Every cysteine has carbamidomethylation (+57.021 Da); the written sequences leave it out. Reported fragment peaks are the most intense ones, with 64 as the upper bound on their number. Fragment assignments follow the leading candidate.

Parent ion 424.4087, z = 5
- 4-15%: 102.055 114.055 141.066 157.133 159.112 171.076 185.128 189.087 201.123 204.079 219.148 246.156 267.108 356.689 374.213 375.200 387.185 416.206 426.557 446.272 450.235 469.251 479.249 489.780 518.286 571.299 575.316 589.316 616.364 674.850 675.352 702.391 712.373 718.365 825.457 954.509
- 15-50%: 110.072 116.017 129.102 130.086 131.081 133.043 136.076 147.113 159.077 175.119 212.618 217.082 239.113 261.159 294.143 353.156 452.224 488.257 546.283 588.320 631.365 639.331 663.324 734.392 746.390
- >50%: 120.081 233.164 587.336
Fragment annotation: imm(E) at 102.06, imm(H) at 110.07, imm(C(cam)) at 133.04, y1 at 175.12, b2 at 239.11, b3 at 353.16, y6++ at 356.69, y11+++ at 426.56, y4 at 446.27, y12+++ at 450.24, b4 at 452.22, y13+++ at 479.25, y9++ at 546.28, y5 at 575.32, y11++ at 639.33, y12++ at 674.85, y12++ 13C at 675.35, y6 at 712.37, y13++ at 718.37, y7 at 825.46, y8 at 954.51
Possible identities:
- THNVCASASVHEIHESALR | 99%
Chemical formula: C87H140N30O30S
Monoisotopic mass: 2117.0072 Da
Precursor error: -0.1 ppm
Share of listed intensity explained: 28%
Cleavages seen: 13 of 18
Protein: Centriole, cilia and spindle-associated protein (Ccsap, Q8QZT2)
Position in protein: 183-201
Taxon: Mus musculus
Precursor neutral mass: 2117.007 Da
Stretches of unproven order: T1-H2, C5-A6, S9-V10, S16-L18

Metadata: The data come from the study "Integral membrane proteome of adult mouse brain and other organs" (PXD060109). Sample from Mus musculus. The sample: genotype: wild type; material: forebrain; extract: integral membrane fraction (carbonate-extracted); time: adult. The digest was prepared with trypsin.